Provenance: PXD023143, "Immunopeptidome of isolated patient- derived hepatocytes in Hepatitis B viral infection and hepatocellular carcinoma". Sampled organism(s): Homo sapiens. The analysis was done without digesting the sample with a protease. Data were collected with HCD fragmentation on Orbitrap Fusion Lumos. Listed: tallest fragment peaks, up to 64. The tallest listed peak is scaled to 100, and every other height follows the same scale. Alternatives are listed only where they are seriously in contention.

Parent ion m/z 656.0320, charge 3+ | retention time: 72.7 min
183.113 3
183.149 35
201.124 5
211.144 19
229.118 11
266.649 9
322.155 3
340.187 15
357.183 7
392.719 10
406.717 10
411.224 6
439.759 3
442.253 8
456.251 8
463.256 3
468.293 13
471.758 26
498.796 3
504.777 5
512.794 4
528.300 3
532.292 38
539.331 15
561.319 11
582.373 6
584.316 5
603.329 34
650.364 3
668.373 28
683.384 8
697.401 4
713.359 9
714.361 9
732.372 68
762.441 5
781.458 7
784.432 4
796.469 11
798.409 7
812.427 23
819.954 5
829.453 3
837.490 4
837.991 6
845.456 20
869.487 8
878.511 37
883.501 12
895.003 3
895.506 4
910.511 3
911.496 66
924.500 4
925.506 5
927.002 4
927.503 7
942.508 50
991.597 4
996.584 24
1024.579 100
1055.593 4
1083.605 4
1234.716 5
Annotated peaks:
b9+ 1024.579
y6+ 732.372
b8+ 911.496
y8+ 942.508
y4+ 532.292
y8-CH4SO+ 878.511
internal LP-CO 183.149
y5+ 603.329
y6-CH4SO+ 668.373
y8++ 471.758
a9+ 996.584
b7+ 812.427
y7+ 845.456
internal LP 211.144
internal PIE 340.187
y5-CH4SO+ 539.331
y4-CH4SO+ 468.293
a8+ 883.501
b2+ 229.118
b10++ 561.319
b7++ 406.717
y4++ 266.649
y6-H2O+ 714.361
b6+ 713.359
b8++ 456.251
y15++ 869.487
y7-CH4SO+ 781.458
b6++ 357.183
y16++ isotope 927.503
internal PIEA 411.224
y15-CH4SO++ isotope 837.991
a2+ 201.124
y13++ 762.441
b11+ 1234.716
y14++ 819.954
y15-CH4SO++ 837.490
a7+ 784.432
y9+ 1055.593
y16-CH4SO++ isotope 895.506
y16++ 927.002
y9-CH4SO+ 991.597
y8-H2O+ 924.500
b9++ 512.794
y9++ 528.300
y16-CH4SO++ 895.003
y2+ 322.155
y8-CH4SO++ 439.759
Matches:
* LDVDNRVVLPIEAPIRM[Oxidation] 99%
PTMs: oxidation on M17
Calculated monoisotopic mass: 1965.0717 Da
Explained intensity: 90%
Cleavages seen: 13 of 16
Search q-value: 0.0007
Organism: Homo sapiens
Measured neutral mass: 1965.074 Da
Stretches of unproven order: N5-R6, P14-I15, R16-M17